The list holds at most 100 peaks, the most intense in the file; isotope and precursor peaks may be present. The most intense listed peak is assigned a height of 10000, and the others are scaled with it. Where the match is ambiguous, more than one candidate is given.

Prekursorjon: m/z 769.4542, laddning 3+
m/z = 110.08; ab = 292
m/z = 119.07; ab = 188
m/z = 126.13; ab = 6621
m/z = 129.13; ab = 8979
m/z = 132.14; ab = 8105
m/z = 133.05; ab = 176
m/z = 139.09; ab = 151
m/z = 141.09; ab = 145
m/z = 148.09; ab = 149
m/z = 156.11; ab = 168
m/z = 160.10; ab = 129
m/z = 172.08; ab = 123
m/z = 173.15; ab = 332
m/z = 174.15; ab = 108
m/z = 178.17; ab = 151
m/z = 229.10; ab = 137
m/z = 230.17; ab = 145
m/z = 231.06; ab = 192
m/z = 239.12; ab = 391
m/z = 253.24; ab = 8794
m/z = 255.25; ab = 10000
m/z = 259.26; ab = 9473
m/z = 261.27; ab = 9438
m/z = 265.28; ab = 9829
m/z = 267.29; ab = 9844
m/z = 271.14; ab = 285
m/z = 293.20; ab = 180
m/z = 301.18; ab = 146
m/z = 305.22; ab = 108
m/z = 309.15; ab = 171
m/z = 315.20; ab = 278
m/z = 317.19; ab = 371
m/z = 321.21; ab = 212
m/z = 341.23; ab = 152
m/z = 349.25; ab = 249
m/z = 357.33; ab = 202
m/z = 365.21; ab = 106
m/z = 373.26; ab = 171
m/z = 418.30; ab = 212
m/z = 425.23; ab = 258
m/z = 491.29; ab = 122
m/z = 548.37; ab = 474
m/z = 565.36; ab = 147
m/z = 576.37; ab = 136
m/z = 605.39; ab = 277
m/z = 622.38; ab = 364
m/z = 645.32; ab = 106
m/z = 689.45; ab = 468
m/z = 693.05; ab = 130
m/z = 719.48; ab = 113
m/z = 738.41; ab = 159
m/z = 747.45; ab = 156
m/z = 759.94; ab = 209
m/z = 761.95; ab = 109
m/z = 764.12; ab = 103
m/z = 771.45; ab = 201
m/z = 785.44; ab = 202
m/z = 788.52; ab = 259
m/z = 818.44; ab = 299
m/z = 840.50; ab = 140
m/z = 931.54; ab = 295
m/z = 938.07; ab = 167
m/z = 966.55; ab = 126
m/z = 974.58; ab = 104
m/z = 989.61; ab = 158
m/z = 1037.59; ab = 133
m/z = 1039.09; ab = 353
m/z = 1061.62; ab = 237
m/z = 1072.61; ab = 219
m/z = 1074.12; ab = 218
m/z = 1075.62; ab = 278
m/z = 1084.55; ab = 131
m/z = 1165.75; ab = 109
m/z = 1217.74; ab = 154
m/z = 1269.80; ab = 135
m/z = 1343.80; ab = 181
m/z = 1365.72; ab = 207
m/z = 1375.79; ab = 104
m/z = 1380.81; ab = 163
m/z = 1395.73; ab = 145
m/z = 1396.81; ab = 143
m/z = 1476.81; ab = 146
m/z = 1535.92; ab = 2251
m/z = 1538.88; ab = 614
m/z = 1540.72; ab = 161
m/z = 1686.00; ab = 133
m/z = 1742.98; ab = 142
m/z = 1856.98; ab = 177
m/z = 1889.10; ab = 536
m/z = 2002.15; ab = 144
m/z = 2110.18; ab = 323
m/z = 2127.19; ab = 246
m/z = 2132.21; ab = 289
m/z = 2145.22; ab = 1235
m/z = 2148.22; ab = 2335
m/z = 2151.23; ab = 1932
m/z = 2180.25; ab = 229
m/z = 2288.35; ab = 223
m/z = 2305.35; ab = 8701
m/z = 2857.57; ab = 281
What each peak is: [(565.36, "y2"), (622.38, "y3"), (785.44, "y4"), (1217.74, "y5"), (1889.10, "y12"), (418.30, "b1"), (576.37, "b3"), (689.45, "b4"), (788.52, "b5"), (974.58, "b7"), (548.37, "a3"), (126.13, "reporter"), (129.13, "reporter"), (132.14, "reporter")]
First choice: (tmtpro)-LGTLVGEDK(tmtpro)YGNK(tmtpro) - 0.90
Modified residues: a TMTpro tag on the N-terminus, a TMTpro tag on K9 and a TMTpro tag on K13
Theoretical neutral mass: 2305.3463 Da
Bonds covered: 9 of 12
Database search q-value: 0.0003
Neutral mass: 2305.341 Da
Order taken from the database: G2-T3, G6-E7, N12-K13

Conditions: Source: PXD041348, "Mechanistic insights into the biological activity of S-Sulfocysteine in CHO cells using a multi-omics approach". The sample comes from Cricetulus griseus. Experimental condition: run type: fraction series; strain: CHO-K1 GS; material: cells; extract: tryptic peptides, high pH reversed-phase fraction; fraction: fraction 4. Peptides were produced with trypsin as the protease. The mass spectrometer was timsTOF Pro.